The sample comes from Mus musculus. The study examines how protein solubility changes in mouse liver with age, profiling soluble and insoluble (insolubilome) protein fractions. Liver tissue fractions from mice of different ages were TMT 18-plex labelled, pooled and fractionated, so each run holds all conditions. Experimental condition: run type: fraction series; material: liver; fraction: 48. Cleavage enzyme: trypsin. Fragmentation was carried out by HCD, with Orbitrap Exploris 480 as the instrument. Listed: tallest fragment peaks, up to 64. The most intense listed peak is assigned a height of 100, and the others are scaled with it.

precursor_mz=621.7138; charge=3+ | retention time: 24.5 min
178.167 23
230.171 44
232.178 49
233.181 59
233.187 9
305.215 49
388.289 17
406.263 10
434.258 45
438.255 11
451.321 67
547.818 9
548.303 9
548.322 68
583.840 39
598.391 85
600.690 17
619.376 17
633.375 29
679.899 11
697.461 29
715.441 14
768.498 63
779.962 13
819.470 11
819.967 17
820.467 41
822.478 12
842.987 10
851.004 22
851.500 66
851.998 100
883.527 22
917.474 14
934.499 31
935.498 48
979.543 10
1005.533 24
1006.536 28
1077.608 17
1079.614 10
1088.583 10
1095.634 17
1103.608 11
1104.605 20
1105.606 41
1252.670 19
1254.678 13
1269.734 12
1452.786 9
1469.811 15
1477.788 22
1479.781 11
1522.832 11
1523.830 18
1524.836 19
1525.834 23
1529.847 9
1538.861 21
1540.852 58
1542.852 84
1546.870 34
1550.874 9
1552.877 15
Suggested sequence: [+304.2071]-ENK[+304.2071]DAVFK[+304.2071]
Assignment confidence: high
Calculated mass: 1862.1083 Da
Protein: Aminopeptidase N (Anpep, P97449)
Position in protein: 952-959
Measured neutral mass: 1862.120 Da
Fragment assignments: {"451.321": "y1", "598.391": "y2", "697.461": "y3", "768.498": "y4", "883.527": "y5", "715.441": "y7²⁺", "434.258": "b1", "548.303": "b2", "1095.634": "b4", "548.322": "b4²⁺", "583.840": "b5²⁺", "633.375": "b6²⁺", "406.263": "a1", "619.376": "internal-K[+304.2071]DA", "305.215": "cleaved tag"}